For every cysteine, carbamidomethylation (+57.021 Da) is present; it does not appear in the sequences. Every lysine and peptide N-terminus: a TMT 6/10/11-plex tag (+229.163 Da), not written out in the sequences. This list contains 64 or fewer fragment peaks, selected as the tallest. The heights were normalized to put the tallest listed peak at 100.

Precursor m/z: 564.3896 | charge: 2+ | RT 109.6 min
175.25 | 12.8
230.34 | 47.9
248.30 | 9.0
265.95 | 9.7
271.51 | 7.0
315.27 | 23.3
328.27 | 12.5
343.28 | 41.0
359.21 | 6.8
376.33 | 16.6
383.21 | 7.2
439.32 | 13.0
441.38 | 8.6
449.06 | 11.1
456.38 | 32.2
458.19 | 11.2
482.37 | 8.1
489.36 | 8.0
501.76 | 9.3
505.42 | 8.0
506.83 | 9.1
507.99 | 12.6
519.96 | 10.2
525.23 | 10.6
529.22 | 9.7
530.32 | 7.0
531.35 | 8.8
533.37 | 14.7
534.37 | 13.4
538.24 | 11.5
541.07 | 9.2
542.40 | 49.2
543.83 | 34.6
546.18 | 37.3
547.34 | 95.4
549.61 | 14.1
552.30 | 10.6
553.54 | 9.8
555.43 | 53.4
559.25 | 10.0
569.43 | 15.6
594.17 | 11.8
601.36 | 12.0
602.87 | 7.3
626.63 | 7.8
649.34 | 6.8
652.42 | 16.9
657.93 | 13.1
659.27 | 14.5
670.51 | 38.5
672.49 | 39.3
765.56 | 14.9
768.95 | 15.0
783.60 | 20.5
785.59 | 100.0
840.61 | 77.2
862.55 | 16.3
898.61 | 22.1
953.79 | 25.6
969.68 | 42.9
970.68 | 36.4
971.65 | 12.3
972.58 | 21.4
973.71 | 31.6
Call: ILLTLGIR - very strong
Mods: only the fixed ones | Precursor error: +0.5 ppm | Matched intensity: 39% | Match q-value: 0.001 | Source protein: Cell cycle and apoptosis regulator protein 2 (CCAR2, Q8N163) | Protein positions: 728-735
Matched peaks: 175.25 y1, 559.25 y5, 672.49 y6, 785.59 y7, 343.28 b1, 456.38 b2, 569.43 b3, 670.51 b4, 783.60 b5, 840.61 b6, 953.79 b7, 328.27 y3-NH3, 652.42 b4-H2O, 765.56 b5-H2O, 315.27 a1, 555.43 precursor-H2O++

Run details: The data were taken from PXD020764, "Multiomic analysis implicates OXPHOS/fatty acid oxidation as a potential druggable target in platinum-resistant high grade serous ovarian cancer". Material from Homo sapiens was analysed. Protease: trypsin. Instrument = Orbitrap Fusion; fragmentation = CID. Low-resolution MS/MS; allow 0.5 m/z on fragment masses.